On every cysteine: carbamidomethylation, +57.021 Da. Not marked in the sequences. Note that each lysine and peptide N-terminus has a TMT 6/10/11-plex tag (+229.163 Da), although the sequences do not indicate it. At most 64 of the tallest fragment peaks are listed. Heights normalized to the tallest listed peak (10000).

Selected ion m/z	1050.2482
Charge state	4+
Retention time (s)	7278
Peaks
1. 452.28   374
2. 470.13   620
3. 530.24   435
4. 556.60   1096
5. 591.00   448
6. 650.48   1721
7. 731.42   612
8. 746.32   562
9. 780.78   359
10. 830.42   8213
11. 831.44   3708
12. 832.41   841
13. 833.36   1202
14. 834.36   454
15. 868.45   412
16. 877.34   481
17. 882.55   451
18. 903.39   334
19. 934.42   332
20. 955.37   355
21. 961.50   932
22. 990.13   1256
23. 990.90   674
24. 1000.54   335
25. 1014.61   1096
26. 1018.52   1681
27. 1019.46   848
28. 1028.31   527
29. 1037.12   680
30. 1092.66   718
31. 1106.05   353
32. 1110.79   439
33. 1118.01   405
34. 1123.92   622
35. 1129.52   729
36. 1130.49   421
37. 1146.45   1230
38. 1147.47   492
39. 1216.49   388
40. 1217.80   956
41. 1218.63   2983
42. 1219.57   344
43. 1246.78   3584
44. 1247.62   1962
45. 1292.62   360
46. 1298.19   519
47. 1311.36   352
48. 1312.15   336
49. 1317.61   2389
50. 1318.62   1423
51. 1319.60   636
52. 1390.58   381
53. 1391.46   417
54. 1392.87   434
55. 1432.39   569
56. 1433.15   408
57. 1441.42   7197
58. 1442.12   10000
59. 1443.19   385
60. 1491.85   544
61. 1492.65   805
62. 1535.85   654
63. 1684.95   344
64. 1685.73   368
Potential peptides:
- SPPYGVPTTSTPYEGPTEEPFSSGGGGSVQGQSSEQLNR, 0.90
Modifications: only the fixed ones; Molecular formula: C177[13C]4H274N47[15N]O67; Precursor error: +0.6 ppm; Intensity explained: 52%; Bonds covered: 14 of 38; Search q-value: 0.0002; Protein match: Mitochondrial outer membrane protein SLC25A46 (SLC25A46, Q96AG3); Residues: 61-99; Taxon: Homo sapiens; Measured neutral mass: 4196.964 Da
Assignments: y4 (530.24) | y6 (746.32) | y7 (833.36) | y8 (961.50) | y9 (1018.52) | y10 (1146.45) | y16^2 (780.78) | y20^2 (990.13) | y24^2 (1217.80) | y25^2 (1246.78) | y28^2 (1441.42) | y29^2 (1491.85) | y33^2 (1684.95) | b5 (731.42) | b6 (830.42) | b10 (1216.49) | b11 (1317.61) | b6+i (831.44) | y7+i (834.36) | y9+i (1019.46) | y10+i (1147.47) | b11+i (1318.62)

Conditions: Organism of origin: Homo sapiens. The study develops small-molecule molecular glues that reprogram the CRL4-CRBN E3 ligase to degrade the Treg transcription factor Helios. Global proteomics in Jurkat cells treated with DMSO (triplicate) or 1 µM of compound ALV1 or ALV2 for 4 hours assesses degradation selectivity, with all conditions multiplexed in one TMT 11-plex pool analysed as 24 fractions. Sample conditions: run type: fraction series; strain: Jurkat; material: cells; health: T-cell acute lymphoblastic leukemia cell line; time: 4 hours; tmt channels: vehicle (DMSO) x3, ALV1 1 µM, ALV2 1 µM; fraction: 5. Protein cleavage by trypsin. The spectra come from Orbitrap Fusion Lumos, and fragmentation was by CID. Fragments were measured at unit resolution, so match them within 0.5 m/z.